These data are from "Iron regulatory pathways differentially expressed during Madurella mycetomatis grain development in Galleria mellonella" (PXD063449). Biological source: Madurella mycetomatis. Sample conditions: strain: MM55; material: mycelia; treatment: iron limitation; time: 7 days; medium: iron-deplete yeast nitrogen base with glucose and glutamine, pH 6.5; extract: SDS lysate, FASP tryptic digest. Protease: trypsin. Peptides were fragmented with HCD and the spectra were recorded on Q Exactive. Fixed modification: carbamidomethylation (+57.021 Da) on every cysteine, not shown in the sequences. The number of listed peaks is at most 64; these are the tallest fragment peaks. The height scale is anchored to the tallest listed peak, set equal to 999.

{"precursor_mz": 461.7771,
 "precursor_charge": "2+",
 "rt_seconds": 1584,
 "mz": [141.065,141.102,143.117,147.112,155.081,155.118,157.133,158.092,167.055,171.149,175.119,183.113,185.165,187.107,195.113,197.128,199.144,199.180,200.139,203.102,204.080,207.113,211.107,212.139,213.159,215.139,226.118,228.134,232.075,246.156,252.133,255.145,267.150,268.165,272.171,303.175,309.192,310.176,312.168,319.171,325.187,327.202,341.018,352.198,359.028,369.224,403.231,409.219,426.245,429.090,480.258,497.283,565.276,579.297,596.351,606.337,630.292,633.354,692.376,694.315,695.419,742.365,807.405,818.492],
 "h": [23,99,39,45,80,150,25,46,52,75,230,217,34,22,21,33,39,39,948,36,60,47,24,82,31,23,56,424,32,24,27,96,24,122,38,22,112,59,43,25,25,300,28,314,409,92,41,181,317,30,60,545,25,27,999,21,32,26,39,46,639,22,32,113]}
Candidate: NLVVAGPPR [0.99]
Modifications: none; Elemental formula: C41H71N13O11; Theoretical neutral mass: 921.5396 Da; Share of listed intensity explained: 73%; Bond coverage: 7 of 8; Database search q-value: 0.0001; Protein match: Fatty acid synthase subunit beta (MMYC01_208574, A0A175W241); Species: Madurella mycetomatis; Neutral mass: 921.540 Da; Order not fixed by the main ion series: N1-L2
Marked peaks:
ion	m/z
y1+	175.12
y2+	272.17
y3+	369.22
y4+	426.25
y5+	497.28
y6+	596.35
y7+	695.42
b2+	228.13
b3+	327.20
y1-NH3+	158.09
y2-NH3+	255.15
y3-NH3+	352.20
y4-NH3+	409.22
y5-NH3+	480.26
b2-NH3+	211.11
b3-H2O+	309.19
b3-NH3+	310.18
a2+	200.14
GP internal	155.08
VV-CO internal	171.15
LV-CO internal	185.17
PP internal	195.11
VV internal	199.14
LV internal	213.16
AGP internal	226.12
GPP internal	252.13
VAGP internal	325.19